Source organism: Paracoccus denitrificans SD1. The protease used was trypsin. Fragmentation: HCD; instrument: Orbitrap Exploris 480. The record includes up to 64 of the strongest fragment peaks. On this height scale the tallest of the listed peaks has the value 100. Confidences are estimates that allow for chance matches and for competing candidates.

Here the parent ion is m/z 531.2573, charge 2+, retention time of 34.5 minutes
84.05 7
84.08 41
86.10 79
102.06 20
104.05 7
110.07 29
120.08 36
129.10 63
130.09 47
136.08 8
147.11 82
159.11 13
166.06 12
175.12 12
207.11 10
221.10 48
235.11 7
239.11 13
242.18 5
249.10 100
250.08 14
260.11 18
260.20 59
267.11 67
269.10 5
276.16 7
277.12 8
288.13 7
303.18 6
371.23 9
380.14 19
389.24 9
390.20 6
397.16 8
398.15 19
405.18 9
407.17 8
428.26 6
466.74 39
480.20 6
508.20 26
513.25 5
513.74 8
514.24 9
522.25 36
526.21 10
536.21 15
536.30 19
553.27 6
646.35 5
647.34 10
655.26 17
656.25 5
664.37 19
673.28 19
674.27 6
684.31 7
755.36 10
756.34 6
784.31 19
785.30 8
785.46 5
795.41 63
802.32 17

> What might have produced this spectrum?
* EHMQFEIK	confident, 99%

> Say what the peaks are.
84.05 immonium E-H2O, 84.08 immonium K-NH3, 86.10 immonium L/I, 102.06 a1, 104.05 immonium M, 110.07 immonium H, 120.08 immonium F, 129.10 y1-H2O, 130.09 y1-NH3, 147.11 y1, 239.11 a2, 242.18 y2-H2O, 249.10 b2-H2O, 260.11 MQ internal, 260.20 y2, 267.11 b2, 269.10 HM internal, 277.12 FE internal, 371.23 y3-H2O, 380.14 b3-H2O, 389.24 y3, 390.20 FEI internal, 397.16 HMQ internal, 398.15 b3, 405.18 QFE internal, 407.17 MQF internal, 466.74 y7++, 508.20 b4-H2O, 522.25 precursor-H2O++, 526.21 b4, 536.30 y4, 647.34 y5-NH3, 655.26 b5-H2O, 656.25 b5-NH3, 664.37 y5, 673.28 b5, 784.31 b6-H2O, 785.30 b6-NH3, 795.41 y6, 802.32 b6